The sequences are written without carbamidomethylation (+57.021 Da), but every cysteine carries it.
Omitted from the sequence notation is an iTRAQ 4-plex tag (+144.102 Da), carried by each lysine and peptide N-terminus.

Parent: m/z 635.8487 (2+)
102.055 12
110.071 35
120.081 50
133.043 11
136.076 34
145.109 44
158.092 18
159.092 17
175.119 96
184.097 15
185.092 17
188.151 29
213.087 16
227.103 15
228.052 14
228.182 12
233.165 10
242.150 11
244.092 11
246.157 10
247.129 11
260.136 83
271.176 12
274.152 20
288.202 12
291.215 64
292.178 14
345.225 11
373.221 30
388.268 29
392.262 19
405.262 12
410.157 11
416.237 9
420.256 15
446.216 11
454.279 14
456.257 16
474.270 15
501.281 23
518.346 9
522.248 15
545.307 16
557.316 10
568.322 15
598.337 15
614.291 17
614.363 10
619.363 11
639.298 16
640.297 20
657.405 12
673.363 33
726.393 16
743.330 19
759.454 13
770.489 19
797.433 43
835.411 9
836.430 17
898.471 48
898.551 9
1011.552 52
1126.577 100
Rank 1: DLTAQYFIR, 0.99
Calculated mass: 1269.6839 Da; Error: -0.8 ppm; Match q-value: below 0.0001; Protein match: Deleted in lung and esophageal cancer protein 1 homolog (Dlec1, Q8BLA1); Residues: 607-615; Measured neutral mass: 1269.683 Da; Residues whose order the peaks leave open: none
Assigned peaks: 175.12 = y1+, 288.20 = y2+, 598.34 = y4+, 726.39 = y5+, 797.43 = y6+, 898.47 = y7+, 1011.55 = y8+, 260.14 = b1+, 373.22 = b2+, 474.27 = b3+, 545.31 = b4+, 673.36 = b5+, 836.43 = b6+, 158.09 = y1-NH3+, 271.18 = y2-NH3+, 456.26 = b3-H2O+, 345.23 = a2+, 120.08 = F immonium, 136.08 = Y immonium, 145.11 = tag ion

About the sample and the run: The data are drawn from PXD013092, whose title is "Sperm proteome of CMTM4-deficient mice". Organism: Mus musculus. Experimental condition: material: sperm; itraq mix: Cmtm4 knockout and wild type. Protein cleavage by trypsin. Instrument = Q Exactive.